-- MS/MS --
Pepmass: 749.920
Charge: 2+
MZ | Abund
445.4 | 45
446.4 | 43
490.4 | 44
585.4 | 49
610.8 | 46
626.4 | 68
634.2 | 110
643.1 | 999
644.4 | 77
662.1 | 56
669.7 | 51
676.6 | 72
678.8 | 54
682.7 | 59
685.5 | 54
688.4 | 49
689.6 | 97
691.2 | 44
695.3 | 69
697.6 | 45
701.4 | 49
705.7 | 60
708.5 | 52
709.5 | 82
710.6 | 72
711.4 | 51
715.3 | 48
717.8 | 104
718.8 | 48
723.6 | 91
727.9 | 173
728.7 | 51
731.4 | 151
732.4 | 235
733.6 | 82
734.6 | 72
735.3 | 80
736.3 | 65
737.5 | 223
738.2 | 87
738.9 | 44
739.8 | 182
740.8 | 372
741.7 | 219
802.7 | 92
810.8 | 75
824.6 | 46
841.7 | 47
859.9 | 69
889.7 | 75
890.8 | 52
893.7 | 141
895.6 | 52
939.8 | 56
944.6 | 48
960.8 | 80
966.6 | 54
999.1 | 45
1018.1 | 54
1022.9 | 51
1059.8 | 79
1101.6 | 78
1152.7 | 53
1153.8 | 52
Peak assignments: 705.7: y7, 802.7: y8 +P, 889.7: y9 +S, 960.8: y10 +A, 1059.8: y11 +V, 643.1: y14 2+ +PGA, 697.6: b8, 634.2: y14-H2O 2+, 740.8: precursor-H2O 2+, 890.8: y9 13C
Top candidate: LTPGAVASPM[Oxidation]AGLAVK (confidence 90%)
Modifications: oxidation on M10
Theoretical neutral mass: 1497.8225 Da
Matched intensity: 32%
Bonds covered: 6 of 15
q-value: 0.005
Stretches of unproven order: L1-T2, P3-A5, M10-K16

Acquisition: This sample is of Selaginella moellendorffii origin. Experimental condition: run type: fraction series; material: green tissue; extract: native protein extract, size exclusion chromatography; fraction: SEC fraction 06. Peptides were produced with trypsin as the protease. Mass spectrometer: Orbitrap Fusion Lumos. Fragment masses are of low resolution, good to about 0.5 m/z.